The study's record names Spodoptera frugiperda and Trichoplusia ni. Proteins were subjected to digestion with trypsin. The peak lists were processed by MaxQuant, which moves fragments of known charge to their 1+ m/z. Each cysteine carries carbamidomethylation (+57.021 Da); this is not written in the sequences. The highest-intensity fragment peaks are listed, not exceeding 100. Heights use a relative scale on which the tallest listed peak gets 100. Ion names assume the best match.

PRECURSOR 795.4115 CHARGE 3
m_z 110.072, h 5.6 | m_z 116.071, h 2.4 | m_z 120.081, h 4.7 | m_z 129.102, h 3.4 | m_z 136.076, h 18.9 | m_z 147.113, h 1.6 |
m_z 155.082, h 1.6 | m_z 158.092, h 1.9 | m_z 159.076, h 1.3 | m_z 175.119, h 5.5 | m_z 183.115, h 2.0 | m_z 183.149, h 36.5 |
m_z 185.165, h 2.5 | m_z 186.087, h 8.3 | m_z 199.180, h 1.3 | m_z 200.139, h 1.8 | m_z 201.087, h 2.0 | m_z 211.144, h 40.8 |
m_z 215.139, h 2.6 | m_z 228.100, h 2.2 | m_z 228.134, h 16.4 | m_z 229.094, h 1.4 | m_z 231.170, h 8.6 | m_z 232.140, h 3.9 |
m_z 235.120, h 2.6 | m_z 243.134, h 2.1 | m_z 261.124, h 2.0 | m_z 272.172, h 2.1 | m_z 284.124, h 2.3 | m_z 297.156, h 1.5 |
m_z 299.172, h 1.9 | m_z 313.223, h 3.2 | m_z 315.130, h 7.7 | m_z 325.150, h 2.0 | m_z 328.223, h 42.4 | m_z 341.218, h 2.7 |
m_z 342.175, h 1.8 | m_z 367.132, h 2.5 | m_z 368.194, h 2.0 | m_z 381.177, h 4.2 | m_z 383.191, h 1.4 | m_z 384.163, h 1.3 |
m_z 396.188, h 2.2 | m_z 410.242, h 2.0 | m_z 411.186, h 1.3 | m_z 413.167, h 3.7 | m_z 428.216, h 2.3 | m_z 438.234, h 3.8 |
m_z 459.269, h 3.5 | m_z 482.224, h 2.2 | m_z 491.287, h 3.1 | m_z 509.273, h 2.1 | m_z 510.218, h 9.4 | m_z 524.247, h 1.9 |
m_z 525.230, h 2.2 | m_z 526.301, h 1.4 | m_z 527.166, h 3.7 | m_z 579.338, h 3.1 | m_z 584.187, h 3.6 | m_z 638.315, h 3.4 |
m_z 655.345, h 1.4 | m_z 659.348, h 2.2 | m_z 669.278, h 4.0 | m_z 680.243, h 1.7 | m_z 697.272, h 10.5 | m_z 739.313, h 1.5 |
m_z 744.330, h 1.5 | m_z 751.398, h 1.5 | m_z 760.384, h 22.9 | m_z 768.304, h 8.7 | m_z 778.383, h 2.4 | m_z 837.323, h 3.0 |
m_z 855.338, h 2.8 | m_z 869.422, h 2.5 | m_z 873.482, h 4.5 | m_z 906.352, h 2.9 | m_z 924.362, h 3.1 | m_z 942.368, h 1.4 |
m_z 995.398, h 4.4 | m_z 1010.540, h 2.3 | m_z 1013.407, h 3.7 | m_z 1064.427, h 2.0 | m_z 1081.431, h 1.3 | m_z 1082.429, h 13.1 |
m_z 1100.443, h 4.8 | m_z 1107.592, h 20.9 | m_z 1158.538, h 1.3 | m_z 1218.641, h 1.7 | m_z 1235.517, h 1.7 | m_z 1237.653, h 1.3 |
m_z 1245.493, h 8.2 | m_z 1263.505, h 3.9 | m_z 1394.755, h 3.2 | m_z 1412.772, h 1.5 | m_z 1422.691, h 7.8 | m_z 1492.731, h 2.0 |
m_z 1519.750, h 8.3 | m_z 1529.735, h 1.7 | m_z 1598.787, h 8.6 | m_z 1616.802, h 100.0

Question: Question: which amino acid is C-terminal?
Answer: R, that is, arginine.

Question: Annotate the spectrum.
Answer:
110.072,immonium H
158.092,y1-NH3
175.119,y1
200.139,a3
228.134,b3
284.124,int(PGE)
299.172,int(INA)
313.223,a4
315.130,int(NAE)
341.218,b4
381.177,int(PPGE)
413.167,int(PGEE)
428.216,int(INAE)
438.234,b5-NH3
459.269,y4
509.273,b6-NH3
510.218,int(PPGEE)
526.301,b6
638.315,b7-NH3
655.345,b7
659.348,y6
751.398,b8-NH3
873.482,y8
1010.540,y9
1107.592,y10
1422.691,y13
1519.750,y14
1598.787,y15-H2O
1616.802,y15

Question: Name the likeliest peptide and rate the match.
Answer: GGLINAELPPGEEPHITAEVANR
Certainty: 0.99

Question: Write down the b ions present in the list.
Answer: b3, b4, b6 and b7.

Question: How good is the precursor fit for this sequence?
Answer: The theoretical value, m/z 795.4117, yields a relative error of -0.2 ppm.

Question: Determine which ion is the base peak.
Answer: m/z 1616.802 represents y15, namely the last 15 residues (PPGEEPHITAEVANR), charge 1+.

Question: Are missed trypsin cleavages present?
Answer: None were missed.